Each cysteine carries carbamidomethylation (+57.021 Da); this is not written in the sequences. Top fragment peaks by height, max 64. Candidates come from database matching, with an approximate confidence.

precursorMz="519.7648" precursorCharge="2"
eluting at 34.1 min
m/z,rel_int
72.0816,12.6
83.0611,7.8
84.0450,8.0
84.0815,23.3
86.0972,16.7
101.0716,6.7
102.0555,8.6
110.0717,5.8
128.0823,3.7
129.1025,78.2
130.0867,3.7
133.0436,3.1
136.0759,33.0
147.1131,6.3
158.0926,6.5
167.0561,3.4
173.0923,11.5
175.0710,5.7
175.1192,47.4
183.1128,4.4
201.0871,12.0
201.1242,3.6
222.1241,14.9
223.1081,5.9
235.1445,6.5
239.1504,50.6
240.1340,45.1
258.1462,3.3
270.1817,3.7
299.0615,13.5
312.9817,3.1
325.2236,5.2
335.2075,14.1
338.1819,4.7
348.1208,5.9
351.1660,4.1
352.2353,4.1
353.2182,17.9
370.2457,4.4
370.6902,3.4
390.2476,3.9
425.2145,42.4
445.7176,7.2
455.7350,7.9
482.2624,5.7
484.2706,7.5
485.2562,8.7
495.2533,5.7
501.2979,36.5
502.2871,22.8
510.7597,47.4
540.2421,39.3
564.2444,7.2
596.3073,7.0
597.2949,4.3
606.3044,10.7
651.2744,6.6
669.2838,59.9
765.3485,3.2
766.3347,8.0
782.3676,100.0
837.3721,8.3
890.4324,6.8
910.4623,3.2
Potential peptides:
1) QKLEDSYR (99%)
Chemical formula: C44H71N13O16
Intensity explained: 61%
Bonds covered: 7 of 7
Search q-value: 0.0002
Taxon: Mus musculus
Neutral mass: 1037.515 Da
Order not shown by the fragments: none
Peak identities:
84.0450	Imm-E-H2O
84.0815	Imm-K-NH3
86.0972	Imm-L/I
101.0716	a1
102.0555	Imm-E
136.0759	Imm-Y
158.0926	y1-NH3
175.1192	y1
239.1504	b2-H2O
240.1340	b2-NH3
338.1819	y2
352.2353	b3-H2O
353.2182	b3-NH3
370.2457	b3
425.2145	y3
455.7350	y7^2
482.2624	b4-NH3
510.7597	p-H2O^2
540.2421	y4
596.3073	b5-H2O
651.2744	y5-H2O
669.2838	y5
765.3485	y6-NH3
782.3676	y6
910.4623	y7

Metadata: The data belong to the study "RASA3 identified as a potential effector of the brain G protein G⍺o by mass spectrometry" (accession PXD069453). Organism: Mus musculus. The sample: material: whole brain lysate immunoprecipitate; treatment: anti-Gαo IP, GTPγS; dose: 100 µM nucleotide; extract: gel plug in-gel tryptic digest. The proteins were cleaved with trypsin. The instrument in this experiment was Q Exactive Plus.